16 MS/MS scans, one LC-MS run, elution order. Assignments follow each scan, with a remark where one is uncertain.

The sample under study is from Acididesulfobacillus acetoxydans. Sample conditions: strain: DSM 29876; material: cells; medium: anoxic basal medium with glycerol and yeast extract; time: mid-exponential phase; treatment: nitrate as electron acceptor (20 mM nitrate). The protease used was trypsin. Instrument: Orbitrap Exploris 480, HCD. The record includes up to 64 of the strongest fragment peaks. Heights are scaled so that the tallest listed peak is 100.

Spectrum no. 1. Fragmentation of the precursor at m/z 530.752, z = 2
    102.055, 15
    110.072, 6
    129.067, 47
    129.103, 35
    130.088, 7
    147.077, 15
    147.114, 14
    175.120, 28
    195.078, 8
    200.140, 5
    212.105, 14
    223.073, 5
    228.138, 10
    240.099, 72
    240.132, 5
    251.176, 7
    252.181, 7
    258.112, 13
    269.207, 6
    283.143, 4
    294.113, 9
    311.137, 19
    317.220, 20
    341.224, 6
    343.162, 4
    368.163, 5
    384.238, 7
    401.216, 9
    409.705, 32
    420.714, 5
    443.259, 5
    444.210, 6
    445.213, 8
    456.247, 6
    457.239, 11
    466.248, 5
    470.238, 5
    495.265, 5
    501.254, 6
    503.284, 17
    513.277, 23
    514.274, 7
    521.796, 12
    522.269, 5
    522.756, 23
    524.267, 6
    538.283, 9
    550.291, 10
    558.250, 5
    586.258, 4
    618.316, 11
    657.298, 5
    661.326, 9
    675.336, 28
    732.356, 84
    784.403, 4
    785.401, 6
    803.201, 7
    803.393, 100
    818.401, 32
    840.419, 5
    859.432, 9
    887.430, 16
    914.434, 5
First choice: EQAGGDADGIK (firm)
Assignments:
  102.06 a1
  129.07 AG internal
  129.10 y1-H2O
  130.09 y1-NH3
  147.11 y1
  240.10 b2-H2O
  258.11 b2
  311.14 b3-H2O
  317.22 y3
  368.16 b4-H2O
  503.28 y5
  618.32 y6
  675.34 y7
  732.36 y8
  803.39 y9
  914.43 y10-NH3

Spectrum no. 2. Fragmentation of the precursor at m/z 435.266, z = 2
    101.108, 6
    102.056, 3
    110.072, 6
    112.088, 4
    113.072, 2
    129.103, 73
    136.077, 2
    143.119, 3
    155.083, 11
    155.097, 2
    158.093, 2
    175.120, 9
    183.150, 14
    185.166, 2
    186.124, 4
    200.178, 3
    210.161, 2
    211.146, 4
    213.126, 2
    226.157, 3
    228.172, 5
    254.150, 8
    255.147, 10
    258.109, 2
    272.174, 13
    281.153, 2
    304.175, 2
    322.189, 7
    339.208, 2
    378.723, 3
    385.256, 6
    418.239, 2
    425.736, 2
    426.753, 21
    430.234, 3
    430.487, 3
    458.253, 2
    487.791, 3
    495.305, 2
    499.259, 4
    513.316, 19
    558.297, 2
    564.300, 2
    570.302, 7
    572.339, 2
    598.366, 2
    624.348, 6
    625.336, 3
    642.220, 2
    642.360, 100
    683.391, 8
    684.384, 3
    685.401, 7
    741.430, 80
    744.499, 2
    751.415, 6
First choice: KVEQLPR (firm)
Assignments:
  101.11 a1
  102.06 imm(E)
  112.09 imm(R-NH3)
  158.09 y1-NH3
  175.12 y1
  200.18 a2
  210.16 b2-H2O
  211.15 b2-NH3
  228.17 b2
  255.15 y2-NH3
  258.11 EQ internal
  272.17 y2
  339.21 b3-H2O
  385.26 y3
  426.75 p-NH3^2
  495.31 y4-H2O
  513.32 y4
  624.35 y5-H2O
  625.34 y5-NH3
  642.36 y5
  741.43 y6

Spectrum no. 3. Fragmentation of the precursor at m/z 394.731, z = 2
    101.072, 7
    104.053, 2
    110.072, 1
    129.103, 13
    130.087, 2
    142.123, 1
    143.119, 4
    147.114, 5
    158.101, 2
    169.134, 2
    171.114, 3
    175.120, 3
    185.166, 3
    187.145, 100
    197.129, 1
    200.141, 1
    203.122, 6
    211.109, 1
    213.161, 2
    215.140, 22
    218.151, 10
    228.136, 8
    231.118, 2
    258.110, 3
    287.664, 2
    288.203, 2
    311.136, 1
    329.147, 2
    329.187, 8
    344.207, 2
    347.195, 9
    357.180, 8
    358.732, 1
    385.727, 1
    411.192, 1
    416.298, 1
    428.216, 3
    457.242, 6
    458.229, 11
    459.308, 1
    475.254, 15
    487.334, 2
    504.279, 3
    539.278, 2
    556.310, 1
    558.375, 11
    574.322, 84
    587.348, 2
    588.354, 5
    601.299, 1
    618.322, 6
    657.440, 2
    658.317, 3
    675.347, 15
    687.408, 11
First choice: TLVQEAK (firm)
Assignments:
  101.07 imm(Q)
  129.10 y1-H2O
  130.09 y1-NH3
  147.11 y1
  185.17 LV-CO internal
  187.15 a2
  197.13 b2-H2O
  200.14 y2-H2O
  213.16 LV internal
  215.14 b2
  218.15 y2
  228.14 VQ internal
  258.11 QE internal
  287.66 y5^2
  311.14 QEA-H2O internal
  329.15 QEA internal
  329.19 y3-H2O
  344.21 y6^2
  347.20 y3
  357.18 VQE internal
  385.73 p-H2O^2
  428.22 VQEA internal
  457.24 y4-H2O
  458.23 y4-NH3
  475.25 y4
  556.31 y5-H2O
  574.32 y5
  687.41 y6
Further peaks fit a co-eluting peptide: MVAALKR (2+), giving y1 175.12, b2 231.12, y3 416.30, y4 487.33, y5 558.38, y6 657.44

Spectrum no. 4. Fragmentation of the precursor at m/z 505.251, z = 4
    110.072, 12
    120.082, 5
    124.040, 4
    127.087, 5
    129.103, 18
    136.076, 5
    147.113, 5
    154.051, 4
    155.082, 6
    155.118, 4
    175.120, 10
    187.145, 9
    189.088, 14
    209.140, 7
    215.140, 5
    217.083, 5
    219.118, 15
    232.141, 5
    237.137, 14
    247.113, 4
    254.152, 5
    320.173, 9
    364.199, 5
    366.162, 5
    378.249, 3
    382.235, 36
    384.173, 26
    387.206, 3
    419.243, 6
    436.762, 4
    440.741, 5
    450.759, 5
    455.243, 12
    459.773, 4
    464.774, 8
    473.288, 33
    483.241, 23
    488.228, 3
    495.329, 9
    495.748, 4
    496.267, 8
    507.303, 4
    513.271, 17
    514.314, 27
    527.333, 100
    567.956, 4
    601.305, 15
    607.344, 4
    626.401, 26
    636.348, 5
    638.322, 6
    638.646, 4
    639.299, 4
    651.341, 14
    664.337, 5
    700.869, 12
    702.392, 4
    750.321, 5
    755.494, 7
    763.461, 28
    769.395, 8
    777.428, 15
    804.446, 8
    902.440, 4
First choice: SETYHVGDKVEHEKFGR (firm)
Assignments:
  110.07 imm(H)
  120.08 imm(F)
  136.08 imm(Y)
  175.12 y1
  189.09 a2
  217.08 b2
  232.14 y2
  254.15 y4^2
  387.21 y6^2
  507.30 y4
  513.27 y13^3
  601.31 y15^3
  636.35 y5
  651.34 y11^2
  700.87 y12^2
  769.40 y13^2
  902.44 y7
Further peaks fit a co-eluting peptide: M(ox)VHVPVVGR (2+), giving b2 247.11, b3 384.17, b4 483.24, y5 527.33, y6 626.40, y7 763.46

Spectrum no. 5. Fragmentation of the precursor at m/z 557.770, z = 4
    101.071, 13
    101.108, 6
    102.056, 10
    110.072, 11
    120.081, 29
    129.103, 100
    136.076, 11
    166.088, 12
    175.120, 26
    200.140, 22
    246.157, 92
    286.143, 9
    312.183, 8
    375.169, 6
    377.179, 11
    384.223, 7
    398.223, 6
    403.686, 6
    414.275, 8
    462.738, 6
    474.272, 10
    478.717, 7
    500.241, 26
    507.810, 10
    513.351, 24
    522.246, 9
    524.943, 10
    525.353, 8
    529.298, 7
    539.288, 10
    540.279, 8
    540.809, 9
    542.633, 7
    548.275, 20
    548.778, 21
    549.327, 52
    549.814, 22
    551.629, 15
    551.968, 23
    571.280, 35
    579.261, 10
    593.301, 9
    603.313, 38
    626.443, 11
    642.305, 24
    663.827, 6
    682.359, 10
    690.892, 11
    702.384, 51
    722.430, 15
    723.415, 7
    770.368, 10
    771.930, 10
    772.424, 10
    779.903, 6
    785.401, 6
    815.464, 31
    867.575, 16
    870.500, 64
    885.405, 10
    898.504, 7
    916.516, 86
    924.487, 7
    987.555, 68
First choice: VKHETSLEFNSADQAAGMHR (firm)
Assignments:
  101.07 imm(Q)
  101.11 imm(K)
  102.06 imm(E)
  110.07 imm(H)
  120.08 imm(F)
  175.12 y1
  286.14 y5^2
  312.18 y2
  377.18 y7-NH3^2
  398.22 b7^2
  462.74 b8^2
  478.72 y9^2
  500.24 y4
  522.25 y10^2
  571.28 y5
  579.26 y11^2
  593.30 b10^2
  642.31 y6
  663.83 b12-NH3^2
  682.36 b6
  770.37 y7
  885.41 y8
  924.49 b8
Further peaks fit a co-eluting peptide: KATLVEIDAR (2+), giving b2 200.14, y2 246.16, b4 414.28, y4 474.27, y5 603.31, y6 702.38, y7 815.46, b8 870.50, y8 916.52, y9 987.56

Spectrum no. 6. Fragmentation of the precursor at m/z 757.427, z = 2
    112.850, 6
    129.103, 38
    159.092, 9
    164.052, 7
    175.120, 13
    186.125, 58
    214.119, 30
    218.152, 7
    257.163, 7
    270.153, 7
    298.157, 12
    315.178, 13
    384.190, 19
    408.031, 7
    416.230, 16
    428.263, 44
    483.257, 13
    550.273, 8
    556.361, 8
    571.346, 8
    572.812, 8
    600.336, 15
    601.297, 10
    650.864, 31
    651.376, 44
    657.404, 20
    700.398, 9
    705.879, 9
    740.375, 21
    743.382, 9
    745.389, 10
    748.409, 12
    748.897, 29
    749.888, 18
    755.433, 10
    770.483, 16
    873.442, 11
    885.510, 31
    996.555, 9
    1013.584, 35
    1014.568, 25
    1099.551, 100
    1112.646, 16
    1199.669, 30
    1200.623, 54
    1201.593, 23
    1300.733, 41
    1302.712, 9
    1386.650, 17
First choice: NVTSVQDLTKPGVR (firm)
Assignments:
  175.12 y1
  186.13 a2
  214.12 b2
  257.16 y2-NH3
  384.19 b4-H2O
  428.26 y4
  483.26 b5-H2O
  556.36 y5
  600.34 y11^2
  650.86 y12^2
  657.40 y6
  700.40 y13^2
  748.41 p-H2O^2
  748.90 p-NH3^2
  770.48 y7
  885.51 y8
  996.56 y9-NH3
  1013.58 y9
  1112.65 y10
  1199.67 y11
  1300.73 y12

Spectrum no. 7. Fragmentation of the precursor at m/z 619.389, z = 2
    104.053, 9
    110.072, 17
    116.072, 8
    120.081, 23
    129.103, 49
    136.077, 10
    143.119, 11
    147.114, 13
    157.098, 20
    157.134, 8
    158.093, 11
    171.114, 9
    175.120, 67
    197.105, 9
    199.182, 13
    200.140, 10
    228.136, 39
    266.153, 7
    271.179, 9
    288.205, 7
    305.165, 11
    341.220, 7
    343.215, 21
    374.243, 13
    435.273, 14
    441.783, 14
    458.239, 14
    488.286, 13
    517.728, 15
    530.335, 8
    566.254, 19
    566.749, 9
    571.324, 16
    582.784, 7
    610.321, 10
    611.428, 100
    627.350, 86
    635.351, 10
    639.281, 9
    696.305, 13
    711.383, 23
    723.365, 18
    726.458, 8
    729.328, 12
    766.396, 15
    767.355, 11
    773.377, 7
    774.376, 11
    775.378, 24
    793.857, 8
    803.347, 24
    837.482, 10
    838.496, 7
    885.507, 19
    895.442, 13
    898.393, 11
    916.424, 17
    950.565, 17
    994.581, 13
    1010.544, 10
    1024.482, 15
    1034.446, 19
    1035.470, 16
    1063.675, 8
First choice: ILERDPLILR (firm)
Assignments:
  158.09 y1-NH3
  175.12 y1
  199.18 a2
  271.18 y2-NH3
  288.21 y2
  441.78 y7^2
  610.32 b5-NH3
  611.43 y5
  627.35 b5
  726.46 y6
  837.48 b7
  950.57 b8
  994.58 y8-NH3

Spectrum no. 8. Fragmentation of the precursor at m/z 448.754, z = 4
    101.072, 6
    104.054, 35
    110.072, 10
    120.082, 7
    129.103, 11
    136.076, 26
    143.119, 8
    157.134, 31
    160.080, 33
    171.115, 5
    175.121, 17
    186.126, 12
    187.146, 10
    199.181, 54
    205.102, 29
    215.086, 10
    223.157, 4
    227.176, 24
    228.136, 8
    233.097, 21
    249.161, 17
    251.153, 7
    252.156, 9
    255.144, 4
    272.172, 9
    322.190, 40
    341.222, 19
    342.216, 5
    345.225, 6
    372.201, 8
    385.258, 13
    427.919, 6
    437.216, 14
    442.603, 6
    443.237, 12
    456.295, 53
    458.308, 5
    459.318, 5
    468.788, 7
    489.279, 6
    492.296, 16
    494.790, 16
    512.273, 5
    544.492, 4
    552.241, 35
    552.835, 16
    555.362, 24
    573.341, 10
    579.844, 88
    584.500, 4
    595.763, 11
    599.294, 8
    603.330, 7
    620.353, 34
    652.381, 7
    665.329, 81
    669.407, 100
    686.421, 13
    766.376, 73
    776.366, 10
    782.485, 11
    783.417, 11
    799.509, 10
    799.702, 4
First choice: RQSASSAPAHLLAVIDR (firm)
Assignments:
  101.07 imm(Q)
  110.07 imm(H)
  175.12 y1
  372.20 b3
  443.24 b4
  468.79 y8^2
  552.84 y10^2
  573.34 y5
  579.84 y11-NH3^2
  599.29 b6-H2O
  686.42 y6
  782.49 y7-NH3
  799.51 y7
Further peaks fit a co-eluting peptide: LLNVALPR (2+), giving b2 227.18, y2 272.17, b3 341.22, y3 385.26, y4 456.30, y5 555.36, y6 669.41

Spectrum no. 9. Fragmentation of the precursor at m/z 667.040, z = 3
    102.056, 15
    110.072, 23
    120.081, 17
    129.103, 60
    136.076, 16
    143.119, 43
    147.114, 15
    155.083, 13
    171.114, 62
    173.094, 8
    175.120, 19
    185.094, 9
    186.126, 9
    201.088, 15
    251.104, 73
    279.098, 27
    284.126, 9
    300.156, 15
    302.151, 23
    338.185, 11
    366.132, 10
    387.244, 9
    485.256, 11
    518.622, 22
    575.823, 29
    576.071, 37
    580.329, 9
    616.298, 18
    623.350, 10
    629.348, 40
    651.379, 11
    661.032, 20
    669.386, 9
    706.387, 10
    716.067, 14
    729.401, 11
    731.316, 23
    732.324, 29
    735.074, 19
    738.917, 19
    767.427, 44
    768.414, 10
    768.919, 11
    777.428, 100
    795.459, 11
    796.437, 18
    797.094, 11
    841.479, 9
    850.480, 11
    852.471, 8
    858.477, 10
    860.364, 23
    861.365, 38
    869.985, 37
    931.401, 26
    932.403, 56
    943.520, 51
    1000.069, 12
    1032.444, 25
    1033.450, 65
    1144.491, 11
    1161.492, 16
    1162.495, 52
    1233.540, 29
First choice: LGESFKLVSERLEQVHK (good)
Assignments:
  102.06 imm(E)
  110.07 imm(H)
  120.08 imm(F)
  129.10 y1-H2O
  143.12 a2
  147.11 y1
  171.11 b2
  300.16 b3
  629.35 y16^3
  661.03 p-H2O^3
  669.39 y11^2
  841.48 y14-H2O^2
  850.48 y14^2
  858.48 b15^2
  943.52 y16^2
Further peaks fit a co-eluting peptide: VAETAEDMFYR (2+), giving y1 175.12, y2 338.19, y3 485.26, y4 616.30, y6 860.36, y7 931.40, y9 1161.49

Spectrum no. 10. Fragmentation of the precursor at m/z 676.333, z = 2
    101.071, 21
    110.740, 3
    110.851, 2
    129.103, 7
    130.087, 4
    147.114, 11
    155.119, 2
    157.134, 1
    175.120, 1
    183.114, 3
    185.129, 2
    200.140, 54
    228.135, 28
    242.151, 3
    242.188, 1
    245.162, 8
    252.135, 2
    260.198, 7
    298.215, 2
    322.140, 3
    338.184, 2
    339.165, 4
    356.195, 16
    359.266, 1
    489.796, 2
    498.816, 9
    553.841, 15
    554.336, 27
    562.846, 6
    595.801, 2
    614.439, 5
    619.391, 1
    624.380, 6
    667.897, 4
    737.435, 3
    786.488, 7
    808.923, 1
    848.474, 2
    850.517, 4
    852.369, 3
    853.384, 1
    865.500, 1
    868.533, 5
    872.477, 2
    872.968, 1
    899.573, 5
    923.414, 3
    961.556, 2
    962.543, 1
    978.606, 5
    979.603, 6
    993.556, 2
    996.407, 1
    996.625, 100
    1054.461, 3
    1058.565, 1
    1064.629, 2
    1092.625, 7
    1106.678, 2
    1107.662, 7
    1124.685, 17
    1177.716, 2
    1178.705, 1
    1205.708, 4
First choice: LAIMAGGEEADFK (good)
Assignments:
  129.10 y1-H2O
  130.09 y1-NH3
  147.11 y1
  157.13 a2
  185.13 b2
  298.22 b3
  852.37 y8
  923.41 y9
  1054.46 y10
Further peaks fit a co-eluting peptide: NIQPLGDRVVIK (2+), giving b2 228.14, y2 260.20, b3 356.20, y3 359.27, y5 614.44, y7 786.49, y8 899.57, b9 993.56, y9 996.63, b10 1092.63, y10 1124.69, b11 1205.71

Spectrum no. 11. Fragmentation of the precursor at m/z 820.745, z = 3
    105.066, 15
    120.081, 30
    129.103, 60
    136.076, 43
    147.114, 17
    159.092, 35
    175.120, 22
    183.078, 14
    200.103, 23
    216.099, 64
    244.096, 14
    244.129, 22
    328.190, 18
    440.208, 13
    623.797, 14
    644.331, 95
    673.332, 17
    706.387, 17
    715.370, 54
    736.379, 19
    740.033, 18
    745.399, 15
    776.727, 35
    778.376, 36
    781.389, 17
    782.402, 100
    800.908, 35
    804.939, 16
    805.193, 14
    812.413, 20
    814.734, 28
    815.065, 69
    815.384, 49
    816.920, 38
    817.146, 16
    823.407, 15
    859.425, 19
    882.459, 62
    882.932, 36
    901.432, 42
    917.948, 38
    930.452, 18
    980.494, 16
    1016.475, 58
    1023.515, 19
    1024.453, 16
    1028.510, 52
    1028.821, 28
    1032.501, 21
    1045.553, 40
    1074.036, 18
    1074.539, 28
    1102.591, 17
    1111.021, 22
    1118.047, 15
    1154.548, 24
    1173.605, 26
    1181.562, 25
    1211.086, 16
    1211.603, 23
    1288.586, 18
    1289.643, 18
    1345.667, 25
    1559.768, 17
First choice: VDLVAREVYGADGVDWAPEAEAK (good)
Assignments:
  129.10 y1-H2O
  136.08 imm(Y)
  147.11 y1
  159.09 imm(W)
  328.19 b3
  644.33 y6
  673.33 b13^2
  715.37 y7
  814.73 p-H2O^3
  815.07 p-NH3^3
  901.43 y8
  1016.48 y9
  1045.55 b9
  1102.59 b10
  1154.55 y11-H2O
  1173.61 b11
  1345.67 b13
  1559.77 b15

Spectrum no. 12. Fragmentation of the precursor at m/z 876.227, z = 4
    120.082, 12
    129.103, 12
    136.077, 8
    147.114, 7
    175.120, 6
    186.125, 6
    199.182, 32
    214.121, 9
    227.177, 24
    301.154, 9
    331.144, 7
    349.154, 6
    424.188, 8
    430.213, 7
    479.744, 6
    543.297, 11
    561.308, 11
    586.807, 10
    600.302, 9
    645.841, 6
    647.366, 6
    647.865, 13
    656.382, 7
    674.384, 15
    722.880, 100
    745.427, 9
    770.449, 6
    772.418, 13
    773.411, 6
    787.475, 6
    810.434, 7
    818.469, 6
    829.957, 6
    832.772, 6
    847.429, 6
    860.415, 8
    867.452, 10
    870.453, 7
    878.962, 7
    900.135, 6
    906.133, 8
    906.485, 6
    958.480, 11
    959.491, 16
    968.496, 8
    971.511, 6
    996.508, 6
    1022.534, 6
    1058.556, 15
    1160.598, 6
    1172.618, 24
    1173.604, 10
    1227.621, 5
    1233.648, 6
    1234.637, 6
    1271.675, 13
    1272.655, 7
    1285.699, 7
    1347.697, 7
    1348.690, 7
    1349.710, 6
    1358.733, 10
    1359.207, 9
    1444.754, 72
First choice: ILFNSVIPTGKSEPYVVNVPGGPDYINEVAGKK (good)
Assignments:
  120.08 imm(F)
  129.10 y1-H2O
  136.08 imm(Y)
  147.11 y1
  186.13 GK internal
  199.18 a2
  214.12 VN internal
  227.18 b2
  301.15 NSV internal
  331.14 FNS-H2O internal
  349.15 FNS internal
  424.19 PGGPD internal
  600.30 PTGKSE internal
  645.84 y12^2
  656.38 b6-H2O
  674.38 b6
  722.88 y14^2
  745.43 y7
  770.45 b7-NH3
  772.42 y15^2
  787.48 b7
  870.45 y17-NH3^2
  878.96 y17^2
  971.51 b18-NH3^2
  1058.56 y20^2
  1233.65 y11
  1272.66 y12-H2O
  1347.70 y13
  1348.69 y13 M+1
  1349.71 y26-NH3^2
  1444.75 y14

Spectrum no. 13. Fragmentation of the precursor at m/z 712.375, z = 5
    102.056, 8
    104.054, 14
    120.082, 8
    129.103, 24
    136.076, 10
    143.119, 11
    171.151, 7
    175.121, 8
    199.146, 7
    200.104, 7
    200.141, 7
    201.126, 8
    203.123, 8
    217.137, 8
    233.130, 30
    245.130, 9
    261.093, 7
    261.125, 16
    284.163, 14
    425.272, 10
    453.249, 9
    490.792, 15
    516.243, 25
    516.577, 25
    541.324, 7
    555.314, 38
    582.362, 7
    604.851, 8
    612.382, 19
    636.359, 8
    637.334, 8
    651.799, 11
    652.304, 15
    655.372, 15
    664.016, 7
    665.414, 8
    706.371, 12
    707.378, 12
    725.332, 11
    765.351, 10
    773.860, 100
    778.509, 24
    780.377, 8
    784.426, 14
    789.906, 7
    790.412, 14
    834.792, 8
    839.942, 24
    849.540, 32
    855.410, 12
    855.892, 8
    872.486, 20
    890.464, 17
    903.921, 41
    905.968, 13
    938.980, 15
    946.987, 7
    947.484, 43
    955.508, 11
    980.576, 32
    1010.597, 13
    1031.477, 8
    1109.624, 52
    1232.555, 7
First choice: AGAASLAELMAAGKPSVLIPYPFAAENHQEYNAR (good)
Assignments:
  102.06 imm(E)
  104.05 imm(M)
  120.08 imm(F)
  136.08 imm(Y)
  175.12 y1
  200.10 b3
  284.16 PSV internal
  453.25 b6-H2O
  516.24 y8^2
  651.80 y11^2
  652.30 y5
  725.33 y12^2
  765.35 y13-NH3^2
  773.86 y13^2
  780.38 y6
  784.43 b9
  855.41 y14^2
  903.92 y15^2
  1031.48 y8

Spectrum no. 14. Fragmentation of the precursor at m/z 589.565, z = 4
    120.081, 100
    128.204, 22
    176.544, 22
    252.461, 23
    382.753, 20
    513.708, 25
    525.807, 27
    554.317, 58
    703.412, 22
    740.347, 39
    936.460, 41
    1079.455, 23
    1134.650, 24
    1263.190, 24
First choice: SEKSDELFQALGTFVETLKGR (tentative)
Assignments:
  120.08 imm(F)
  525.81 y9^2
  554.32 y10^2
  703.41 y6

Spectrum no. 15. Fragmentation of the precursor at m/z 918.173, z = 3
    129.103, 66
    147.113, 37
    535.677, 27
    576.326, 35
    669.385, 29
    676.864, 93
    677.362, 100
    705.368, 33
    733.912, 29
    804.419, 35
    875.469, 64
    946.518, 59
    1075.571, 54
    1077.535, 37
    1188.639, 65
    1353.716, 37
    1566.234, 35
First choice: LKPSVALEDAAAADLVIEAAVENMAIK (good)
Assignments:
  129.10 y1-H2O
  147.11 y1
  576.33 y5
  676.86 b14^2
  677.36 b14^2 M+1
  705.37 y6
  804.42 y7
  875.47 y8
  946.52 y9
  1075.57 y10
  1188.64 y11

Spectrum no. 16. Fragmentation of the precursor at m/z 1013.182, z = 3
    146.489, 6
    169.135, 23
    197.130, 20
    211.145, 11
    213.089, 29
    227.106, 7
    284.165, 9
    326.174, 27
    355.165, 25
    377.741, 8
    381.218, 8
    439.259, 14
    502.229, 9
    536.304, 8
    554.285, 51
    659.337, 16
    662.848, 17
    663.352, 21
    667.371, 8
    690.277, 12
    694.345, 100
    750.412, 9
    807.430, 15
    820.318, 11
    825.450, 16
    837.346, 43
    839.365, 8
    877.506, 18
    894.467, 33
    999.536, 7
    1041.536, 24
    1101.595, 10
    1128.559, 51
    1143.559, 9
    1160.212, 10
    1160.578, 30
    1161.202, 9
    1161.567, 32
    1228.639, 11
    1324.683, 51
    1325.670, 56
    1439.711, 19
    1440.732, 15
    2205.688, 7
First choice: GYDPEQFPLLPDLLDPVSFSLPSESFK (good)
Assignments:
  169.14 PV-CO internal
  197.13 PV internal
  211.15 PL internal
  213.09 DP internal
  227.11 PE internal
  284.17 PVS internal
  326.17 LPD internal
  355.17 PEQ internal
  381.22 y3
  439.26 LLPD internal
  554.29 PDLLD internal
  662.85 y12^2
  663.35 y12^2 M+1
  690.28 b6
  694.35 y6
  807.43 y7
  820.32 b7-NH3
  837.35 b7
  894.47 y8
  1041.54 y9
  1128.56 y10
  1143.56 b10-NH3
  1160.58 b10
  1324.68 y12
  1439.71 y13